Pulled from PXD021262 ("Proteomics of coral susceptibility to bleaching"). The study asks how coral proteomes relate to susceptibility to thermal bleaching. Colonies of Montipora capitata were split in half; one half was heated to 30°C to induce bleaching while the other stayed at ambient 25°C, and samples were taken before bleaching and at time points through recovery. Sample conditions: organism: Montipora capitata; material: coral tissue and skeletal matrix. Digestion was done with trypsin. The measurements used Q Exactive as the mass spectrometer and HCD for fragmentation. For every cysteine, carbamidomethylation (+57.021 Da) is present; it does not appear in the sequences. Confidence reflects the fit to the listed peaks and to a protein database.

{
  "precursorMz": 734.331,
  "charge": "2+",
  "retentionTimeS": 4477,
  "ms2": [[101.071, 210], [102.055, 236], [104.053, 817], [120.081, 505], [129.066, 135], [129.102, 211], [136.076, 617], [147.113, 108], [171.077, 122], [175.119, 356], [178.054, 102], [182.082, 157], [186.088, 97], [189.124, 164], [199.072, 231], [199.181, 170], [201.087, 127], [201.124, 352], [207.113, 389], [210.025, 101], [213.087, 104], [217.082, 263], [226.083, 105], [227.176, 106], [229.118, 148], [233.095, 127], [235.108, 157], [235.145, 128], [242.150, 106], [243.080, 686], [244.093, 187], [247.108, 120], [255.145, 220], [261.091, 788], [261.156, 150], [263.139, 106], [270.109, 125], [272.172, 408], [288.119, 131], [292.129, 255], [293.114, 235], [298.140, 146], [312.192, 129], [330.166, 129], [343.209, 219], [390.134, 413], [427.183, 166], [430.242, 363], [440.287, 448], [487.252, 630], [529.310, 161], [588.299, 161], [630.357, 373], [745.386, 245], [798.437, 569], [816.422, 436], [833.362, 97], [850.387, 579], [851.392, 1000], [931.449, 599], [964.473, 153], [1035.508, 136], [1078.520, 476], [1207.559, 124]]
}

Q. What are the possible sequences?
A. [Acetyl]-SMEFDADTVSAPR (0.99)

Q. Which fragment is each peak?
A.
a1: 102.055
M immonium: 104.053
F immonium: 120.081
y1: 175.119
int(DT-18): 199.072
int(TV): 201.124
int(DT): 217.082
a2: 233.095
b2-18: 243.080
y2-17: 255.145
b2: 261.091
int(ADT-18): 270.109
y2: 272.172
int(ADT): 288.119
y3: 343.209
b3: 390.134
y4: 430.242
y5: 529.310
y6: 630.357
y7: 745.386
y8: 816.422
y9: 931.449
y10: 1078.520
y11: 1207.559

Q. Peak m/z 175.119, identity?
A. The ion y1 accounts for m/z 175.119: the last residue (R), charge 1+.

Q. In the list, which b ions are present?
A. b2 and b3.

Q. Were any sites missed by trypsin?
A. Zero missed sites.